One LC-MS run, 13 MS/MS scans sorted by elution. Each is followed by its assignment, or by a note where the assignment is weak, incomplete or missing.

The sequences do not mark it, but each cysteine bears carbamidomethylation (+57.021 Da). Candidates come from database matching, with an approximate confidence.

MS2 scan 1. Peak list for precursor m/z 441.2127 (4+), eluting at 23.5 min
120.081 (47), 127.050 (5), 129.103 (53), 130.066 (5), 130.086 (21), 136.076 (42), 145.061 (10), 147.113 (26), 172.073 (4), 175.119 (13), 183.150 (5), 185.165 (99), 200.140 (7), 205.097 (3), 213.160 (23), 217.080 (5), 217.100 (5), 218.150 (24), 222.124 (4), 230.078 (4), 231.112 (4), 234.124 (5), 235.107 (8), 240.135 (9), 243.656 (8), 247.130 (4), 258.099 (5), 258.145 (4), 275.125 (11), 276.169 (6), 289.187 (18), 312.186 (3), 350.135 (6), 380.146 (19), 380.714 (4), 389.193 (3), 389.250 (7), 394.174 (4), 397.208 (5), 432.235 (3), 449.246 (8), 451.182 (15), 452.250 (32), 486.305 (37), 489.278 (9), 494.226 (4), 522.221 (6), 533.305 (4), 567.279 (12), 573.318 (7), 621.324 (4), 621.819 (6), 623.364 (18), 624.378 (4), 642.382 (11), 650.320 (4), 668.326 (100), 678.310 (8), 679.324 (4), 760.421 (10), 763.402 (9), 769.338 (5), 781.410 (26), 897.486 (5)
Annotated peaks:
mz,ion
120.081,immonium F
127.050,b2-H2O
145.061,b2
175.119,y1
243.656,y4^2+
276.169,y2
312.186,y5^2+
380.714,y6^2+
389.250,y3
449.246,y7^2+
486.305,y4
621.324,y10^2+
623.364,y5
760.421,y6
897.486,y7
Best hit: SGN(deam)FNNMVHHHPITR - very low; alternatively SGNFN(deam)NMVHHHPITR - very low; alternatively SGNFNN(deam)MVHHHPITR - very low; alternatively SGNFNNMVHHHPITR isolated at M+1 - very low

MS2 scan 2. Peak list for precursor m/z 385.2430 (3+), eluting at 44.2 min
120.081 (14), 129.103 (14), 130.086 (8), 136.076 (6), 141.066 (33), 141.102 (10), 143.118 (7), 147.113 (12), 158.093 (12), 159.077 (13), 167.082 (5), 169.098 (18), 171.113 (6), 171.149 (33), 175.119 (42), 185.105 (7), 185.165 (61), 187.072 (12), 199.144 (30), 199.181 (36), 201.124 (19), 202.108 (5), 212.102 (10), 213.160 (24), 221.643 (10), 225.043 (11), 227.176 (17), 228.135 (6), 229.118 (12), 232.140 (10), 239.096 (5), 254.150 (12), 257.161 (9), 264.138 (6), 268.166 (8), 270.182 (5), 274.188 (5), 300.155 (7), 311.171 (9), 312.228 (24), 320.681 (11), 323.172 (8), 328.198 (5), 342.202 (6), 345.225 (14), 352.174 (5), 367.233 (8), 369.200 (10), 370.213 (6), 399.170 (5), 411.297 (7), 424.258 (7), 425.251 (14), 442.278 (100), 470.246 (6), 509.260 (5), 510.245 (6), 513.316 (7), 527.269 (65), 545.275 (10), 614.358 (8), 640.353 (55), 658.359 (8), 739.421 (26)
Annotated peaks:
mz,ion
158.093,y1-NH3
171.149,a2
175.119,y1
199.144,b2
221.643,y4^2+
257.161,y5^2+
268.166,int PAV
274.188,y2
312.228,b3
328.198,y3-NH3
345.225,y3
411.297,b4
425.251,y4-NH3
442.278,y4
513.316,y5
614.358,y6
Best hit: VVIVQTAPAVR isolated at M+1 - very high

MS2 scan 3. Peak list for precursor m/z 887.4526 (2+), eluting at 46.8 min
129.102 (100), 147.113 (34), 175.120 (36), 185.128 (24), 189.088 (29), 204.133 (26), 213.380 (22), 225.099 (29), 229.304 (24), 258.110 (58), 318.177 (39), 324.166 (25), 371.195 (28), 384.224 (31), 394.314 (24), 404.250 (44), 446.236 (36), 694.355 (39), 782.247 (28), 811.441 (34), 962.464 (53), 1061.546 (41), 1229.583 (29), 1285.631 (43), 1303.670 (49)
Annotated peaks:
mz,ion
129.102,y1-H2O
147.113,y1
189.088,b2
225.099,int SH
258.110,b3-H2O
318.177,y3
324.166,int VSH
371.195,b4-H2O
446.236,y4
694.355,b7-H2O
811.441,b8
962.464,y9
1061.546,y10
1285.631,y12
Best hit: TSSIVSHVTGMQVQGNK isolated at M+1 - high

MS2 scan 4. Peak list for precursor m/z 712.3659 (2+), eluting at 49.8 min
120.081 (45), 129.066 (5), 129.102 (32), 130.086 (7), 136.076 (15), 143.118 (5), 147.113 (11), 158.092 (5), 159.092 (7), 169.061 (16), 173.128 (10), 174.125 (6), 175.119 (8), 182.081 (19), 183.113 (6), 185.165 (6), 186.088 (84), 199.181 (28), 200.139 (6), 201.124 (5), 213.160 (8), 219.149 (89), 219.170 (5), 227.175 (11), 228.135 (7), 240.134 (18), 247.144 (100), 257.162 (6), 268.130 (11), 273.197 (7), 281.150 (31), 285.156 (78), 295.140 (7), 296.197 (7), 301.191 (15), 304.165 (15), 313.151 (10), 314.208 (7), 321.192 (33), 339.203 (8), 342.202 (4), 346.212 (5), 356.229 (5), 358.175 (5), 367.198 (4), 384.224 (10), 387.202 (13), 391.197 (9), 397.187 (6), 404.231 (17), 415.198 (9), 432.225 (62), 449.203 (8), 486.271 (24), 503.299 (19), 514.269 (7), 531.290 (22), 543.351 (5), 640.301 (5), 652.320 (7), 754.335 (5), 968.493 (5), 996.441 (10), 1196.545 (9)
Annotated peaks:
mz,ion
129.102,y1-H2O
130.086,y1-NH3
136.076,immonium Y
147.113,y1
199.181,a2
227.175,b2
296.197,b3-H2O
314.208,b3
640.301,y5
754.335,y6
996.441,y8
1196.545,y10
Best hit: LLSLNQNNTYDK isolated at M+1 - high

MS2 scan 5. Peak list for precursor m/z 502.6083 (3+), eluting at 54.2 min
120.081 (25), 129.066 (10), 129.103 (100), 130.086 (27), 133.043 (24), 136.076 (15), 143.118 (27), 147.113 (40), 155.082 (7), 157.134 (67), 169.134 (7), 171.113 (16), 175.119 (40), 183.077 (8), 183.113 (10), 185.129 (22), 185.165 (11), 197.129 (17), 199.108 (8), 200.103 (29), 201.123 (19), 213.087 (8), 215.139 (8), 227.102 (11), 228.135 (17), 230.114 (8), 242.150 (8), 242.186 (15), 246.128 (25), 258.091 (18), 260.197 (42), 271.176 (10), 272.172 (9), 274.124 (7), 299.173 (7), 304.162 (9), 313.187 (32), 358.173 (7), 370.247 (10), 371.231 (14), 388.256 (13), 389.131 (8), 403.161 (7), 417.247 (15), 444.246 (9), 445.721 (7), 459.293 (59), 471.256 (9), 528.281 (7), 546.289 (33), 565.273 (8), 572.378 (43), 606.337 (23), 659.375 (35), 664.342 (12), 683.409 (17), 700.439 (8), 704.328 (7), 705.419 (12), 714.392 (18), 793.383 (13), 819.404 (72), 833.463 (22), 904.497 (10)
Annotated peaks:
mz,ion
129.103,y1-H2O
130.086,y1-NH3
147.113,y1
242.186,b2
260.197,y2
313.187,int QIA
370.247,y3-H2O
371.231,y3-NH3
388.256,y3
444.246,b4
459.293,y4
572.378,y5
683.409,y6-NH3
700.439,y6
704.328,b6
Best hit: LKSDMETQIAQLK isolated at M+1 - very high

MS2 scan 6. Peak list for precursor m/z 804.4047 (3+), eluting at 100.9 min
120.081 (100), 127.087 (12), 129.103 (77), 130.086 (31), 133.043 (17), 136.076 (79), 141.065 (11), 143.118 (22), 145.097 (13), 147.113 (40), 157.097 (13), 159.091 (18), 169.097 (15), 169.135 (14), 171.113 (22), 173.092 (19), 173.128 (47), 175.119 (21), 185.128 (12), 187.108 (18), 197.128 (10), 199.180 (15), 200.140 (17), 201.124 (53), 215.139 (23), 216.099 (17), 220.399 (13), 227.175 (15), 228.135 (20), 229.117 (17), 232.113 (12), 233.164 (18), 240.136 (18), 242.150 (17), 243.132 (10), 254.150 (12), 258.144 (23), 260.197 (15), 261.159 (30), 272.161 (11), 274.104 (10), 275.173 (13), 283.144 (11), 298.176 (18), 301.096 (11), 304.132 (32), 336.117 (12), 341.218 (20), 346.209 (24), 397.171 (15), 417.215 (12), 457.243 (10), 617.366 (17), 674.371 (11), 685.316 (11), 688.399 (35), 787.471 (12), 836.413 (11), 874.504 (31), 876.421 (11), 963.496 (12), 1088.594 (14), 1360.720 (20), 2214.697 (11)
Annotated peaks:
mz,ion
129.103,y1-H2O
130.086,y1-NH3
136.076,immonium Y
145.097,a2
147.113,y1
173.092,b2
254.150,int ASI-H2O
258.144,y2-NH3
272.161,int ASI
274.104,int ADS
275.173,y2
304.132,b3
336.117,int DGY
346.209,y3
417.215,b4
617.366,y6
688.399,y7
787.471,y8
874.504,y9
Best hit: TAMLVNGQDGYADSLSVASIAAQK isolated at M+1 - moderate; alternatively TAMLVN(deam)GQDGYADSLSVASIAAQK - very low

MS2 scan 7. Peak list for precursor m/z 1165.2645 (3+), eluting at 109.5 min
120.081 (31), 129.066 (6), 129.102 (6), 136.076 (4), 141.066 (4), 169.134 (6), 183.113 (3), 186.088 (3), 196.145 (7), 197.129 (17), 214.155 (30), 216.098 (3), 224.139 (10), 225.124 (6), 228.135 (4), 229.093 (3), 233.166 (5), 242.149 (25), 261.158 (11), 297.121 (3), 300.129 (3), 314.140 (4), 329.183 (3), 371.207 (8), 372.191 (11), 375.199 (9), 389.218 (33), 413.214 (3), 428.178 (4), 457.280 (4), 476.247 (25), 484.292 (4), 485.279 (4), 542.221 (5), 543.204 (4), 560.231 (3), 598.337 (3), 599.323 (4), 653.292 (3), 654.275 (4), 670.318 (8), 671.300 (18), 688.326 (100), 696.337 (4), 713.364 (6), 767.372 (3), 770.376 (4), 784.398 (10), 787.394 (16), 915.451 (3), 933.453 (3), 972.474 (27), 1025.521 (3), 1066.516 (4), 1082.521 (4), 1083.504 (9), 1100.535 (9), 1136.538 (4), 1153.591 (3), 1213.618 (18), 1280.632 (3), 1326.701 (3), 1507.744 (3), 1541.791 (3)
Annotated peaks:
mz,ion
120.081,immonium F
129.102,y1-H2O
169.134,int VP-CO
186.088,int NA
197.129,int VP
214.155,a2
216.098,int NT
224.139,b2-H2O
225.124,b2-NH3
228.135,int LN
229.093,int NN
242.149,b2
261.158,y2
300.129,int NNA
329.183,int INT
371.207,b3-H2O
372.191,b3-NH3
375.199,y3
389.218,b3
413.214,int LNNA
428.178,int PDTN
476.247,y4
484.292,b4-H2O
485.279,b4-NH3
542.221,int PDTNN
598.337,b5-H2O
599.323,b5-NH3
670.318,y6-H2O
671.300,y6-NH3
688.326,y6
713.364,b6-NH3
770.376,y7-NH3
784.398,b7-NH3
787.394,y7
915.451,y8
972.474,y9
1082.521,y10-H2O
1083.504,y10-NH3
1100.535,y10
1213.618,y11
1326.701,y12
1541.791,y14
Best hit: QLFLNNASIEQEHLNSINTILQGQVPDTNNK isolated at M+1 - high

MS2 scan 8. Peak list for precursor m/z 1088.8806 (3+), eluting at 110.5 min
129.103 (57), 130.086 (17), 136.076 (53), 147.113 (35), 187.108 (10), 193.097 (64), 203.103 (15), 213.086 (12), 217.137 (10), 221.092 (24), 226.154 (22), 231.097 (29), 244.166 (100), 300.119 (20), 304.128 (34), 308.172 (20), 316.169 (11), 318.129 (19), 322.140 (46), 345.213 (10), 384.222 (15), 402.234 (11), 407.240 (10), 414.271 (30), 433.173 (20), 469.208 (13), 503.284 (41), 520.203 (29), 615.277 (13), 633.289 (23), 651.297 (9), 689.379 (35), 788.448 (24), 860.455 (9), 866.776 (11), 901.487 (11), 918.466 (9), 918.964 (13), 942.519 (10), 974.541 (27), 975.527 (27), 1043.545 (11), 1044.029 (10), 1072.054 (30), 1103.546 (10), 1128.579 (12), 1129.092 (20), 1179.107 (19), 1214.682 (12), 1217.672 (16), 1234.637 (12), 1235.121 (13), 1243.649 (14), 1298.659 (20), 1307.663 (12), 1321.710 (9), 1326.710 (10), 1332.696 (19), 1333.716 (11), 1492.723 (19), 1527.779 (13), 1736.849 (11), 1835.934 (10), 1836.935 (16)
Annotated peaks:
mz,ion
129.103,y1-H2O
130.086,y1-NH3
136.076,immonium Y
147.113,y1
187.108,int SV
193.097,a2
203.103,int TE-CO
213.086,int TE-H2O
221.092,b2
226.154,y2-H2O
231.097,int TE
244.166,y2
300.119,int TES-H2O
304.128,b3-H2O
308.172,int IGH
318.129,int TES
322.140,b3
345.213,y3
384.222,y4-H2O
402.234,y4
407.240,int GHIV
433.173,b4-H2O
503.284,y5
520.203,b5-H2O
633.289,b6-H2O
651.297,b6
689.379,y7
788.448,y8
918.466,y17^2+
918.964,y17^2+ isotope
974.541,y10
1043.545,y19^2+
1072.054,y20^2+
1103.546,b10-H2O
1128.579,y21^2+
1179.107,y22^2+
1217.672,y12
1234.637,y23-NH3^2+
1298.659,y24-NH3^2+
1332.696,y13
1492.723,y14
1527.779,b14
1736.849,y16
1835.934,y17
1836.935,y17 isotope
Best hit: GYTESLQQTIGHIVMICDKDSVVSVTGTPK isolated at M+1 - high

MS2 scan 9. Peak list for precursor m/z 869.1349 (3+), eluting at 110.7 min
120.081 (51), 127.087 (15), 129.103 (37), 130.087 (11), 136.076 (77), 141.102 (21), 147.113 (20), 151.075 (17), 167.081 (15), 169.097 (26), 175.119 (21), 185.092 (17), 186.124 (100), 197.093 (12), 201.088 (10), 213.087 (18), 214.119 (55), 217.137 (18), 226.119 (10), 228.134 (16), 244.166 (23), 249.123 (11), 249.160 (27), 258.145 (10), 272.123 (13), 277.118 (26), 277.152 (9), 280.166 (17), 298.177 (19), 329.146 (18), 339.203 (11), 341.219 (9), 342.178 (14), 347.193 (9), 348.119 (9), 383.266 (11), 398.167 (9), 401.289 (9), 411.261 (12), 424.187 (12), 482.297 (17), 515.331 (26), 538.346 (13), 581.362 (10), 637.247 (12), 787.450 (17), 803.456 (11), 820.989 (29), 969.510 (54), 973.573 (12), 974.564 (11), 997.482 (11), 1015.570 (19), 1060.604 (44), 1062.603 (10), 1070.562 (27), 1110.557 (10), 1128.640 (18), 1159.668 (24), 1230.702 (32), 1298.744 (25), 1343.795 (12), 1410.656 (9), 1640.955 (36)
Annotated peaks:
mz,ion
136.076,immonium Y
175.119,y1
186.124,a2
197.093,b2-NH3
214.119,b2
258.145,int AVS
272.123,int EAA
280.166,int IPS-H2O
298.177,int IPS
329.146,b3
398.167,b4-H2O
401.289,y3
411.261,int IPSL
482.297,int PSLLA
538.346,y4
581.362,int PSLLAV
803.456,y6
820.989,y15^2+
973.573,y8
1060.604,y9
1159.668,y10
1230.702,y11
1343.795,y12
1640.955,y15
Best hit: NVDSYEAAIPSLLAVSAVQHHLIR isolated at M+2 - very high

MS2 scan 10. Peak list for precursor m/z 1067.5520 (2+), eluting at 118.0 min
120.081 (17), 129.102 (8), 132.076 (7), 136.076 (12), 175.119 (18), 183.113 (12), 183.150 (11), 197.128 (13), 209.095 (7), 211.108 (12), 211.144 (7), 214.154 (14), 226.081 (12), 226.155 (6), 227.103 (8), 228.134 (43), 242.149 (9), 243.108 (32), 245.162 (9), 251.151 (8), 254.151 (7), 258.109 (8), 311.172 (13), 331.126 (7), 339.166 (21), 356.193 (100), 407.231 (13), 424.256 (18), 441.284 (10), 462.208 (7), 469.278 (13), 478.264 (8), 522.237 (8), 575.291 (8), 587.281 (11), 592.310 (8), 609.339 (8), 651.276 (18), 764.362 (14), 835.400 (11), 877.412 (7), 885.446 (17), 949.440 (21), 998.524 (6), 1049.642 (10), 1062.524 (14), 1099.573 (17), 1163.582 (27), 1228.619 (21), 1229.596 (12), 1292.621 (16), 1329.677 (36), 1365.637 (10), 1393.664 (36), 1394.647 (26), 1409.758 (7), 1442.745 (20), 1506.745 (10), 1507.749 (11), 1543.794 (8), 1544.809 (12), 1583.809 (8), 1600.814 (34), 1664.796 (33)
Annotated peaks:
mz,ion
175.119,y1
211.108,b2-NH3
214.154,int QI-CO
228.134,b2
242.149,int QI
243.108,int NQ
339.166,b3-NH3
356.193,b3
441.284,a4
469.278,b4
522.237,y4
587.281,y5-CH4SO
609.339,b6-H2O
651.276,y5
764.362,y6
835.400,y7
885.446,y8-CH4SO
949.440,y8
998.524,y9-CH4SO
1062.524,y9
1099.573,y10-CH4SO
1163.582,y10
1228.619,y11-CH4SO
1292.621,y11
1393.664,y12
1442.745,y13-CH4SO
1506.745,y13
1507.749,y13 isotope
1543.794,y14-CH4SO
1544.809,y14-CH4SO isotope
1600.814,y15-CH4SO
Best hit: LNQIGTLTETLNAIEM(ox)AER isolated at M+1 - very high

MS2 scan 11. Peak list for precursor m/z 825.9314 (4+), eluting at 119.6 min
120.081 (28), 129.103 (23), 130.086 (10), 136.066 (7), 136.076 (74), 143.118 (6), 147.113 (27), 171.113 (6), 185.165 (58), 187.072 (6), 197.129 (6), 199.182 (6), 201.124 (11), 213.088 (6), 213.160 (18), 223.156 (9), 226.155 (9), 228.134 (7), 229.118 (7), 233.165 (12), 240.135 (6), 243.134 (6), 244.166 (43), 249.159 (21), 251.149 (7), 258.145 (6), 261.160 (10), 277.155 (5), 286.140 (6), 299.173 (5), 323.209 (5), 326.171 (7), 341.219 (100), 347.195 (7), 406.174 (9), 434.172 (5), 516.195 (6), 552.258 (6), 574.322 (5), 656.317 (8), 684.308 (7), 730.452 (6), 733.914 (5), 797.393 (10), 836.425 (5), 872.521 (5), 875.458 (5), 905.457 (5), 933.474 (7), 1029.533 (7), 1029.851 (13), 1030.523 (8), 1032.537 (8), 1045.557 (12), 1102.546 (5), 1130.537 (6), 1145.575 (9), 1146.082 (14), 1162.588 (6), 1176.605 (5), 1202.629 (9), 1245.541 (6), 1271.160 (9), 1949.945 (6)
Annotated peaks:
mz,ion
120.081,immonium F
129.103,y1-H2O
130.086,y1-NH3
136.076,immonium Y
147.113,y1
171.113,y3^2+
185.165,a2
201.124,int IS
213.160,b2
223.156,int IH-CO
226.155,y2-H2O
229.118,int VE
233.165,int FI-CO
243.134,int LE
244.166,y2
249.159,int YI-CO
251.149,int IH
261.160,int FI
277.155,int YI
286.140,int LGD
323.209,y3-H2O
341.219,y3
733.914,y13^2+
Best hit: VLGDNFIHISDMDYIVESSRPILELTPPK isolated at M+2 - low; alternatively VLGDN(deam)FIHISDMDYIVESSRPILELTPPK isolated at M+1 - very low

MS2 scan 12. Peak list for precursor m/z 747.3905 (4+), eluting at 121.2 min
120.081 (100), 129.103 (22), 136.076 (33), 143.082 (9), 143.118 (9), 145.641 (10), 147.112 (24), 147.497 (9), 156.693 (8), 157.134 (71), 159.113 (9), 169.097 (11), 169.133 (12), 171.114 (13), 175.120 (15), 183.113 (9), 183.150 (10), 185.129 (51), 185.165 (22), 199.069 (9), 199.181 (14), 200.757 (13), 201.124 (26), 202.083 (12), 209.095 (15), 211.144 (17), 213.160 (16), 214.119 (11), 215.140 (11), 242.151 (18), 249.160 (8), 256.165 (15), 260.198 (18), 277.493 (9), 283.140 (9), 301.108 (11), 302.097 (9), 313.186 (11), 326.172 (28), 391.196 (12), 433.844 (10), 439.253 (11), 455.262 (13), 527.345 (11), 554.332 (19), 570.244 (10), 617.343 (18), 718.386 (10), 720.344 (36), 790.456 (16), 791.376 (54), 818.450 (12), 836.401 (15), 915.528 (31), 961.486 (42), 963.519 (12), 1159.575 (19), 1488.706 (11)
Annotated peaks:
mz,ion
120.081,immonium F
129.103,y1-H2O
147.112,y1
185.165,a2
213.160,b2
260.198,y2
313.186,int NVV
455.262,b4
554.332,b5
818.450,y8
915.528,y9
1159.575,y11
Best hit: VIQNVVEAAEFQVSNVVDEPTAASEVLK isolated at M+1 - moderate; alternatively VIQNVVEAAEFQVSN(deam)VVDEPTAASEVLK - very low

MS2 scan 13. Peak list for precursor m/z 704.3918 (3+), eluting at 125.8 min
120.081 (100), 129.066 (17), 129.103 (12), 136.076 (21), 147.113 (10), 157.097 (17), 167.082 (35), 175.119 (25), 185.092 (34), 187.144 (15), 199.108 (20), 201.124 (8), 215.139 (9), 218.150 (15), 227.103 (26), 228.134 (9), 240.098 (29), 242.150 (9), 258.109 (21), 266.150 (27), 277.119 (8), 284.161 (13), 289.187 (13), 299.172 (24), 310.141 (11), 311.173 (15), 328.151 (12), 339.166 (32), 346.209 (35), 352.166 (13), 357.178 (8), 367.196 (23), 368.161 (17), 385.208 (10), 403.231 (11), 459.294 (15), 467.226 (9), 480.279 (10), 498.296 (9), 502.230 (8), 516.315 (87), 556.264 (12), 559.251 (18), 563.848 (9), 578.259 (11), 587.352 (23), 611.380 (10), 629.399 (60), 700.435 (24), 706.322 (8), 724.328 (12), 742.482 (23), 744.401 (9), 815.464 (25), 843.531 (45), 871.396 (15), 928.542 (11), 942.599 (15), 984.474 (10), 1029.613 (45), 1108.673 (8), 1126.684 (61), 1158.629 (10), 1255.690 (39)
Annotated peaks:
mz,ion
120.081,immonium F
129.066,int GA
129.103,y1-H2O
136.076,immonium Y
147.113,y1
157.097,int PS-CO
167.082,int PS-H2O
185.092,int PS
187.144,int TL-CO
201.124,y2-NH3
215.139,int TL
218.150,y2
228.134,int QV
240.098,b2-H2O
242.150,int IGA
258.109,b2
266.150,int PSV-H2O
284.161,int PSV
289.187,y3
299.172,int GIGA
339.166,b3-H2O
346.209,y4
352.166,int GFF
357.178,b3
368.161,int YGF
385.208,int PSVT
459.294,y5
467.226,int VYGF
498.296,int PSVTL
502.230,b4-H2O
516.315,y6
559.251,b5-H2O
563.848,y12^2+
611.380,y13-H2O^2+
629.399,y7
706.322,b6-H2O
724.328,b6
742.482,y8
843.531,y9
871.396,b7
942.599,y10
984.474,b8
1108.673,y12-H2O
1126.684,y12
Best hit: EQVYGFFIPSVTLIGIGAAK isolated at M+1 - very high

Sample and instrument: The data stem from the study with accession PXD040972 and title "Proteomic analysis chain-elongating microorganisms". The sample: organism: Clostridium kluyveri-dominated enrichment culture; material: cell pellet; medium: mineral medium. Digestion was done with trypsin. Acquisition details: instrument Q Exactive, fragmentation HCD.